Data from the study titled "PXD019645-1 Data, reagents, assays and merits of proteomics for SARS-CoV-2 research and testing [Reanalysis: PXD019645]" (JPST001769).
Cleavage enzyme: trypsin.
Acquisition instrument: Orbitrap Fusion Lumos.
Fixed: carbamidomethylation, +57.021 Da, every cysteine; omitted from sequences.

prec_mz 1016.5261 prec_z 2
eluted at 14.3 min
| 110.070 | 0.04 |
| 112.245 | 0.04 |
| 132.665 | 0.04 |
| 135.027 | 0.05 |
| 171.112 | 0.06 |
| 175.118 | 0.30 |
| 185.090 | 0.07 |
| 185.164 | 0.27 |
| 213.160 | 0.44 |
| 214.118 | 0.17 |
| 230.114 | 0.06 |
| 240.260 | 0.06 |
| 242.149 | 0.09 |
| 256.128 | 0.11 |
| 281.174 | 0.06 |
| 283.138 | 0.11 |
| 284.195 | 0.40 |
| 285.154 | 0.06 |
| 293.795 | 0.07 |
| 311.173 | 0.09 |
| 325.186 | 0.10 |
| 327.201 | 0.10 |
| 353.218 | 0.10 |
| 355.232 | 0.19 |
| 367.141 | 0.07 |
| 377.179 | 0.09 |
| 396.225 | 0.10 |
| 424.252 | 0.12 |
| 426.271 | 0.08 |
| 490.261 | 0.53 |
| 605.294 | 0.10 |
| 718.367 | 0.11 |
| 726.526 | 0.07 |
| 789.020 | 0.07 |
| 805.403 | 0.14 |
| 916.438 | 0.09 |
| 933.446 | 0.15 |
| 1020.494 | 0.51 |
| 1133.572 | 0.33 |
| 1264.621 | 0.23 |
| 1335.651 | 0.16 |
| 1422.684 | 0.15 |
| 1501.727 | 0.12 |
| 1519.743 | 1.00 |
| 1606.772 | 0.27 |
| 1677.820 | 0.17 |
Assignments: 171.112 (internal-VA), 175.118 (y1), 185.090 (internal-SP), 185.164 (a2), 213.160 (b2), 214.118 (internal-AAA), 230.114 (internal-AAS), 242.149 (internal-VAA), 256.128 (internal-ASP), 284.195 (b3), 355.232 (b4), 377.179 (y3), 426.271 (b5), 490.261 (y4), 605.294 (y5), 718.367 (y6), 805.403 (y7), 916.438 (y8-NH3), 933.446 (y8), 1020.494 (y9), 1133.572 (y10), 1264.621 (y11), 1335.651 (y12), 1422.684 (y13), 1501.727 (y14-H2O), 1519.743 (y14), 1606.772 (y15), 1677.820 (y16)
Shortlist:
#1 LVAAASPSAMLSQSLDLSDR (confident)
Modified residues: none; Theoretical neutral mass: 2031.0307 Da; Mass error: +3.4 ppm; Intensity explained: 83%; Neutral mass: 2031.038 Da; Residues whose order the peaks leave open: L1-V2, S18-D19